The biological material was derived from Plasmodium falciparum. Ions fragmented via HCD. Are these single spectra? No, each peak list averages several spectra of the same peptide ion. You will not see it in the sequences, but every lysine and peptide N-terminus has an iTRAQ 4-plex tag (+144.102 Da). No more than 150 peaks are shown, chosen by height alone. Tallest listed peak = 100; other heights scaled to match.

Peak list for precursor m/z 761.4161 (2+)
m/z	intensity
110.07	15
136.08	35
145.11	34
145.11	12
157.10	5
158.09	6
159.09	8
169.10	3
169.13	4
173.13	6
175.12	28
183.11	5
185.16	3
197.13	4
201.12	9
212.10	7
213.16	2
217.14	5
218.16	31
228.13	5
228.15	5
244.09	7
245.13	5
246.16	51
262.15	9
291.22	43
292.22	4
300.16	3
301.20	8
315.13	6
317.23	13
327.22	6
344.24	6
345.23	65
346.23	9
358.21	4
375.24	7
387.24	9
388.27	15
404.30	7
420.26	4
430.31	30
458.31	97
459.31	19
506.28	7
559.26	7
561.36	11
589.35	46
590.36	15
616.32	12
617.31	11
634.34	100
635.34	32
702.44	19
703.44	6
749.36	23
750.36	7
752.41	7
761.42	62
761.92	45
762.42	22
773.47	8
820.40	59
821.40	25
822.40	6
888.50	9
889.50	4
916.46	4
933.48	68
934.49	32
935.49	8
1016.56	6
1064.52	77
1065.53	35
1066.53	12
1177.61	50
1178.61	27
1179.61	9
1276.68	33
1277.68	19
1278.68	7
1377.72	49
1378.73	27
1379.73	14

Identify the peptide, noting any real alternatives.
TVLMLADQMISR - 99%

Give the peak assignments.
145.11 [cleaved tag], 158.09 [y1-NH3], 173.13 [int IS-CO], 175.12 [y1], 183.11 [int IS-H2O], 185.16 [int VL-CO], 201.12 [int IS], 213.16 [int VL], 218.16 [a1], 244.09 [int DQ], 245.13 [y2-NH3], 246.16 [b1], 262.15 [y2], 300.16 [int LAD], 315.13 [int ADQ], 317.23 [a2], 327.22 [b2-H2O], 345.23 [b2], 346.23 [b2 M+1], 358.21 [y3-NH3], 375.24 [y3], 430.31 [a3], 458.31 [b3], 459.31 [b3 M+1], 506.28 [y4], 561.36 [a4], 589.35 [b4], 590.36 [b4 M+1], 616.32 [y5-H2O], 617.31 [y5-NH3], 634.34 [y5], 635.34 [y5 M+1], 702.44 [b5], 703.44 [b5 M+1], 749.36 [y6], 750.36 [y6 M+1], 752.41 [p-H2O^2], 761.42 [p^2], 761.92 [p^2 M+1], 762.42 [p^2 M+2], 773.47 [b6], 820.40 [y7], 821.40 [y7 M+1], 822.40 [y7 M+2], 888.50 [b7], 889.50 [b7 M+1], 916.46 [y8-NH3], 933.48 [y8], 934.49 [y8 M+1], 935.49 [y8 M+2], 1016.56 [b8], 1064.52 [y9], 1065.53 [y9 M+1], 1066.53 [y9 M+2], 1177.61 [y10], 1178.61 [y10 M+1], 1179.61 [y10 M+2], 1276.68 [y11], 1277.68 [y11 M+1], 1278.68 [y11 M+2]

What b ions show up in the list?
b1, b2, b3, b4, b5, b6, b7 and b8.

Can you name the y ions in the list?
y1, y2, y3, y4, y5, y6, y7, y8, y9, y10 and y11.

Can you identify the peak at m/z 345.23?
m/z 345.23 = b2; the first 2 residues (TV), charge 1+.